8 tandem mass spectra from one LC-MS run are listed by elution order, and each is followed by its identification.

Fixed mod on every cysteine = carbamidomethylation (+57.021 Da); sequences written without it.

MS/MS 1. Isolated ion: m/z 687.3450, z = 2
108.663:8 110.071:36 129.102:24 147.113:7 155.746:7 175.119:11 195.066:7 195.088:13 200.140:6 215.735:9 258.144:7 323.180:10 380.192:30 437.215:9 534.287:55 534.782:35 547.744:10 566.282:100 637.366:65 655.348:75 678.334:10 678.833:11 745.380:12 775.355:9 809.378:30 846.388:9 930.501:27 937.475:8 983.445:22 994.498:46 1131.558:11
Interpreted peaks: 110.07 -> imm(H); 175.12 -> y1; 195.09 -> int HG; 323.18 -> int HGK; 380.19 -> b3; 437.22 -> b4; 566.28 -> y10^2; 655.35 -> p-64^2; 678.33 -> p-18^2; 678.83 -> p-17^2; 745.38 -> y7-64; 809.38 -> y7; 930.50 -> y9-64; 937.48 -> y8; 994.50 -> y9; 1131.56 -> y10
Match: IEHGKGEM[Oxidation]TVTR
Conf.: 0.90
Formula: C56H96N18O20S
Monoisotopic mass: 1372.6769 Da
Backbone bonds with an ion: 5 of 11
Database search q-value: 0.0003
Order not fixed by the main ion series: I1-E2, G6-T11

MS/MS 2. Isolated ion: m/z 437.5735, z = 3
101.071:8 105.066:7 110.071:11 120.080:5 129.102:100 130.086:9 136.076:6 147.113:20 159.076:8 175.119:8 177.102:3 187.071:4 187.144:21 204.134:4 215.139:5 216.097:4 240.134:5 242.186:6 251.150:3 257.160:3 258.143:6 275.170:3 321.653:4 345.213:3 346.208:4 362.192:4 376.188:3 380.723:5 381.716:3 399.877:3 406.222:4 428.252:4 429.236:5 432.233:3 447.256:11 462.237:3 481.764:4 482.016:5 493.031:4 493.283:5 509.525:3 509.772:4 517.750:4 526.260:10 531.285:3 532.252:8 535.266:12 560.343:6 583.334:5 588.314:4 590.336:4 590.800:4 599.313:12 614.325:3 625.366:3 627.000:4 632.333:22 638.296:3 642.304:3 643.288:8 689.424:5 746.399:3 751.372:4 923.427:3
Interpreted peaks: 101.07 -> imm(Q); 110.07 -> imm(H); 129.10 -> y1-18; 130.09 -> y1-17; 147.11 -> y1; 242.19 -> b2; 257.16 -> y2-18; 258.14 -> y2-17; 275.17 -> y2; 346.21 -> y3; 376.19 -> b6^2; 399.88 -> y10^3; 406.22 -> y7^2; 447.26 -> y4; 462.24 -> y8-17^2; 509.77 -> b9-18^2; 526.26 -> y9-18^2; 535.27 -> y9^2; 560.34 -> y5; 590.80 -> y10-17^2; 599.31 -> y10^2; 751.37 -> b6
Match: LKEENHLTAQK
Conf.: 0.99
Formula: C56H95N17O19
Monoisotopic mass: 1309.6990 Da
Backbone bonds with an ion: 8 of 10
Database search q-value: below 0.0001
Order not fixed by the main ion series: N5-H6

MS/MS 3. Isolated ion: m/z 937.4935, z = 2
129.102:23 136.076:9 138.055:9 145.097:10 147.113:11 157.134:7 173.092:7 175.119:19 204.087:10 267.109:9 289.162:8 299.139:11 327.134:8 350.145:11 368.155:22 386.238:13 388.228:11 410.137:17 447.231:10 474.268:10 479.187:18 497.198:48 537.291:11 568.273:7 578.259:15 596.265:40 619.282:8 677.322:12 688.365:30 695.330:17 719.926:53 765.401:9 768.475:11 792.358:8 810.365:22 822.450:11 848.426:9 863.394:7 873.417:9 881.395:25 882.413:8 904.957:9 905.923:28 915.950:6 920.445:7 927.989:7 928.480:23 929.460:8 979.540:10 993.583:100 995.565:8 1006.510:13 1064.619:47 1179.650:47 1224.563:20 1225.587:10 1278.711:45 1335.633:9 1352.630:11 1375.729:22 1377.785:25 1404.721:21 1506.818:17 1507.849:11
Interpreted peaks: 175.12 -> y1; 267.11 -> int HE; 289.16 -> y2; 350.15 -> b3-18; 368.16 -> b3; 388.23 -> y3; 479.19 -> b4-18; 497.20 -> b4; 568.27 -> a5; 578.26 -> b5-18; 596.27 -> b5; 677.32 -> b6-18; 695.33 -> b6; 768.48 -> y7; 792.36 -> b7-18; 810.37 -> b7; 822.45 -> y16^2; 863.39 -> b8-18; 881.40 -> b8; 928.48 -> p-18^2; 993.58 -> y10; 1064.62 -> y11; 1179.65 -> y12; 1278.71 -> y13; 1377.79 -> y14; 1506.82 -> y15
Match: ETHEVVDAPGAGPLIVNR
Conf.: 0.99
Formula: C81H132N24O27
Monoisotopic mass: 1872.9694 Da
Backbone bonds with an ion: 11 of 17
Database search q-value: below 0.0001
Order not fixed by the main ion series: E1-T2, P9-A11, G12-I15

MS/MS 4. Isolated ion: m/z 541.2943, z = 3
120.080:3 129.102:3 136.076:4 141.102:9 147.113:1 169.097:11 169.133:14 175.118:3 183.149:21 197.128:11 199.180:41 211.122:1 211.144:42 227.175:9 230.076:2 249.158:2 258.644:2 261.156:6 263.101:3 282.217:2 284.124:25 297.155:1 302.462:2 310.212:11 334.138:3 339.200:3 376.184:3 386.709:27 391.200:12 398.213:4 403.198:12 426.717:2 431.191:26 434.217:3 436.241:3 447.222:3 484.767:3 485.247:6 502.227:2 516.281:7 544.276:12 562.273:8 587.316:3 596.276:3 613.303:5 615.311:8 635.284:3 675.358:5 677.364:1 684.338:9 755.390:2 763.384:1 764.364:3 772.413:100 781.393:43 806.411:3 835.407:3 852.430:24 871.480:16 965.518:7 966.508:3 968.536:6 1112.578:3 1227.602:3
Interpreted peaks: 120.08 -> imm(F); 129.10 -> y1-18; 147.11 -> y1; 199.18 -> a2; 227.18 -> b2; 261.16 -> y2; 284.12 -> int PAD; 297.16 -> int PAQ; 334.14 -> int ADF; 376.18 -> int DFI; 391.20 -> y7^2; 398.21 -> y3; 426.72 -> y8^2; 431.19 -> int PADF; 447.22 -> int ADFI; 485.25 -> y4; 544.28 -> int PADFI; 596.28 -> y5-17; 613.30 -> y5; 615.31 -> int PADFIA; 635.28 -> int PAQSHN; 684.34 -> y6; 763.38 -> y7-18; 764.36 -> y7-17; 781.39 -> y7; 835.41 -> y8-17; 852.43 -> y8; 965.52 -> y9; 1112.58 -> y10; 1227.60 -> y11
Match: LIPADFIAPAQSHNK
Conf.: 0.99
Formula: C74H116N20O21
Monoisotopic mass: 1620.8624 Da
Backbone bonds with an ion: 12 of 14
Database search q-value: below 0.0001
Order not fixed by the main ion series: P3-A4
Likely co-fragmented peptide: LPVPLQVCR (2+, m/z 541.31): 175.12 -> y1; 211.14 -> b2; 310.21 -> b3; 434.22 -> y3; 562.27 -> y4; 675.36 -> y5; 772.41 -> y6; 871.48 -> y7; 968.54 -> y8

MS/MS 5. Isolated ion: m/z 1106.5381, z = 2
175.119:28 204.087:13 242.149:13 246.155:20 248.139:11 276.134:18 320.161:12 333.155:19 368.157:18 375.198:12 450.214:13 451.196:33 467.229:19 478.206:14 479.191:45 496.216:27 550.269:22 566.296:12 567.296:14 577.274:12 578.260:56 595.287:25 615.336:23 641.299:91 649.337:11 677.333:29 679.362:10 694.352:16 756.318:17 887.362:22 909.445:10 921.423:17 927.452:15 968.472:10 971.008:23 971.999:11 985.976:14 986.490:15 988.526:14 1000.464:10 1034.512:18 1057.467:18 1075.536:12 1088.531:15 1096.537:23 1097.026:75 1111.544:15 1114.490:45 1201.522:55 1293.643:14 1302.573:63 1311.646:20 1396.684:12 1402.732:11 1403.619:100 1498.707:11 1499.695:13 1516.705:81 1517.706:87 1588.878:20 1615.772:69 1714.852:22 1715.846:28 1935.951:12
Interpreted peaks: 175.12 -> y1; 242.15 -> b2; 246.16 -> y2; 921.42 -> y9; 985.98 -> y18^2; 1034.51 -> y10
Match: LQFFGDNDKILGETSSDVAR
Conf.: 0.90
Formula: C96H150N26O34
Monoisotopic mass: 2211.0808 Da
Backbone bonds with an ion: 5 of 19
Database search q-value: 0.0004
Order not fixed by the main ion series: L1-Q2, F3-I10, G12-V18

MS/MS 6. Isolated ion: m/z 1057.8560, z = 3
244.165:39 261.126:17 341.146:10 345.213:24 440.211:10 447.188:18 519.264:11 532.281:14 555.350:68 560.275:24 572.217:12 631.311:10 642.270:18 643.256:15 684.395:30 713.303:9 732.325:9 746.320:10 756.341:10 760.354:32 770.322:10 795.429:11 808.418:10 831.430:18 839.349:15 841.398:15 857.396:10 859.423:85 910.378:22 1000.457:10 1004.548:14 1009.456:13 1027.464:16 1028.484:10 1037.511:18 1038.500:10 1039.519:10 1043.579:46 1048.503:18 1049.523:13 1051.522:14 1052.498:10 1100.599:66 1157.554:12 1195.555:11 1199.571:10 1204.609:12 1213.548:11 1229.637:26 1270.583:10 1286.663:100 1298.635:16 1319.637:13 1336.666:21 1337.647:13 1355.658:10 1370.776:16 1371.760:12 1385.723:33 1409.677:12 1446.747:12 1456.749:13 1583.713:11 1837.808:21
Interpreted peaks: 244.17 -> y2; 261.13 -> b2; 341.15 -> int PEN; 345.21 -> y3; 440.21 -> int VPEN; 447.19 -> b4; 532.28 -> a5; 555.35 -> y5; 560.28 -> b5; 631.31 -> b6; 642.27 -> int PENVSD; 684.40 -> y6; 760.35 -> b7; 795.43 -> b8-64; 831.43 -> a8; 859.42 -> b8; 1043.58 -> y9; 1100.60 -> y10; 1199.57 -> b11; 1229.64 -> y11; 1286.66 -> y12; 1298.64 -> b12; 1385.72 -> y13
Match: M[Oxidation]LEGIAEVPENVSDAGSAVGEGPYVEPITPK
Conf.: 0.99
Formula: C138H219N33O50S
Monoisotopic mass: 3170.5329 Da
Backbone bonds with an ion: 17 of 30
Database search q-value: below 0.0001
Order not fixed by the main ion series: M1-L2, E3-G4, P9-N11, S13-A18, P23-V25, P27-I28, P30-K31

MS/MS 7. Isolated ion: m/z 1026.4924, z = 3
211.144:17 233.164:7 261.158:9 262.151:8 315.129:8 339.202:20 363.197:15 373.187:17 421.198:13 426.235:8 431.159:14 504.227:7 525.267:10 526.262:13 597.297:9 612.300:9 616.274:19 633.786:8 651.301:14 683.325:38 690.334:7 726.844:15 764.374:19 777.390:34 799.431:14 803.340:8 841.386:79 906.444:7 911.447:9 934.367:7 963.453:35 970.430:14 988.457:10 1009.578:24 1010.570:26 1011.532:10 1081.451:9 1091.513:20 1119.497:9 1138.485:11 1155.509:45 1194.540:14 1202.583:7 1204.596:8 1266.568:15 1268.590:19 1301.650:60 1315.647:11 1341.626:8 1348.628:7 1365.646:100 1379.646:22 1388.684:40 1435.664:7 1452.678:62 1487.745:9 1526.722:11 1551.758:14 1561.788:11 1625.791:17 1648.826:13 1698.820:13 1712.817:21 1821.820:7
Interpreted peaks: 211.14 -> int PI; 233.16 -> int FI-28; 261.16 -> int FI; 262.15 -> y2; 315.13 -> int QGE; 339.20 -> int PIQ; 363.20 -> y3; 373.19 -> int PFQ; 421.20 -> y7^2; 426.24 -> int SPIQ; 431.16 -> int PEGM[Oxidation]; 504.23 -> int PFQM; 525.27 -> int PIQGE; 526.26 -> y4; 597.30 -> y5; 616.27 -> b6; 633.79 -> b11^2; 683.33 -> y12^2; 690.33 -> b12^2; 726.84 -> y13^2; 764.37 -> int PFQMFI; 777.39 -> y7-64; 841.39 -> y7; 906.44 -> y16^2; 963.45 -> y9-64; 970.43 -> y8; 988.46 -> b9; 1091.51 -> y10-64; 1119.50 -> b10; 1138.49 -> y10-17; 1155.51 -> y10; 1204.60 -> y11-64; 1266.57 -> b11; 1268.59 -> y11; 1301.65 -> y12-64; 1315.65 -> b12-64; 1348.63 -> y12-17; 1365.65 -> y12; 1379.65 -> b12; 1388.68 -> y13-64; 1435.66 -> y13-17; 1452.68 -> y13; 1487.75 -> y14-64; 1526.72 -> b13; 1551.76 -> y14; 1561.79 -> b14-64; 1625.79 -> b14; 1648.83 -> b15-64; 1698.82 -> y15; 1712.82 -> b15
Match: GKPEGM[Oxidation]PFQMFIFVSPIQGEPM[Oxidation]AYTSR
Conf.: 0.98
Formula: C139H209N33O40S3
Monoisotopic mass: 3076.4497 Da
Backbone bonds with an ion: 16 of 26
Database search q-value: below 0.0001
Order not fixed by the main ion series: G1-M6, P7-Q9, Q18-G19, P21-M22, S26-R27

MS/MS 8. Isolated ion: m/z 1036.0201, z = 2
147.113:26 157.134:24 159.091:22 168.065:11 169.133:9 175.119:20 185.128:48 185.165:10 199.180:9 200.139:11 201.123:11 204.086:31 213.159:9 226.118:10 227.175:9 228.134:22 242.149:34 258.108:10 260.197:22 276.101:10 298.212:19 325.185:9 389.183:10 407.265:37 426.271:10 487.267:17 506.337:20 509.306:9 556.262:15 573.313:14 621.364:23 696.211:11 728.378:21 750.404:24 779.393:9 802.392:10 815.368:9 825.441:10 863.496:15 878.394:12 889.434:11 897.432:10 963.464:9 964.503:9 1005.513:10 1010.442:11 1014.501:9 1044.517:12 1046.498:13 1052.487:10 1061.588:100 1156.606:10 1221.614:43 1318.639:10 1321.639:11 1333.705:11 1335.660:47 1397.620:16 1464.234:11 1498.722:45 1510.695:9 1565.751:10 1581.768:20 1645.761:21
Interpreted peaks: 147.11 -> y1; 157.13 -> a2; 185.13 -> b2; 199.18 -> int LL-28; 227.18 -> int LL; 242.15 -> int LQ; 260.20 -> y2; 276.10 -> int QM[Oxidation]; 298.21 -> b3; 389.18 -> int LQM[Oxidation]; 407.27 -> y3; 426.27 -> b4; 506.34 -> y4; 509.31 -> b5-64; 556.26 -> int PTLED; 621.36 -> y5; 750.40 -> y6; 1010.44 -> b8; 1061.59 -> y9; 1221.61 -> y10; 1318.64 -> y11-17; 1321.64 -> b11; 1335.66 -> y11; 1498.72 -> y12; 1581.77 -> y13-64; 1645.76 -> y13
Match: ALLQM[Oxidation]YNCPTLEDVFLK
Conf.: 0.99
Formula: C93H147N21O28S2
Monoisotopic mass: 2070.0166 Da
Backbone bonds with an ion: 13 of 16
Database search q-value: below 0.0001
Order not fixed by the main ion series: A1-L2, P9-L11

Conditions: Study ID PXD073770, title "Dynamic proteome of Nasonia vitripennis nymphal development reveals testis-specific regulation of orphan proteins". The sample was obtained from Nasonia vitripennis. The protease here was trypsin. Note that the instrument was Q Exactive HF.